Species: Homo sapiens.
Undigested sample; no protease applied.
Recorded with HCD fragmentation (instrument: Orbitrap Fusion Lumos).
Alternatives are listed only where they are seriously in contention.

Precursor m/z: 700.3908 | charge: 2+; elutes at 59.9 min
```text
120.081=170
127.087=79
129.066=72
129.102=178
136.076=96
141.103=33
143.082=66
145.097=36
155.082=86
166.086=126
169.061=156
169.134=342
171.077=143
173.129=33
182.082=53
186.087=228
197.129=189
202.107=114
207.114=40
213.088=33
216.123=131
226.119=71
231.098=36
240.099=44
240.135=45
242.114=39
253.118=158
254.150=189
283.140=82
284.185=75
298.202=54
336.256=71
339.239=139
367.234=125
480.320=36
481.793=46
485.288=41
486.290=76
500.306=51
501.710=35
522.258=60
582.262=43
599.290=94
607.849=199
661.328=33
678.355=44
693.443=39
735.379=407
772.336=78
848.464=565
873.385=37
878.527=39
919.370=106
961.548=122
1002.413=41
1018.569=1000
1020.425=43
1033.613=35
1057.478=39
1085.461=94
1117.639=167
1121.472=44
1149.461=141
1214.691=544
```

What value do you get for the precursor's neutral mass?
1398.767 Da = 2 × (m/z − 1.00728).

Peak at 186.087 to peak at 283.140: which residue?
The spacing of 97.053 matches proline (P), whose residue mass is 97.053.

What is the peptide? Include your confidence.
GQPVGILGRPATAY
ID confidence: almost certain, 99%

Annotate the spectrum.
immonium Y 136.08
b2-NH3 169.06
int(PV-CO) 169.13
y1 182.08
b2 186.09
int(PV) 197.13
int(QP) 226.12
y2 253.12
int(PVG) 254.15
b3 283.14
int(PVGI) 367.23
int(PVGIL) 480.32
y5 522.26
y12++ 607.85
y6-NH3 661.33
y6 678.36
y7 735.38
y8 848.46
b9 878.53
y9 961.55
y10 1018.57
y11 1117.64
y12 1214.69

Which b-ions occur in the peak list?
b2, b3 and b9.

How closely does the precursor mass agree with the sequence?
The calculated m/z comes out at 700.3883, for an error of +3.6 ppm.

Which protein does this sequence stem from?
Kinesin-associated protein 3 (KIFAP3, Q92845), residues 765 to 778.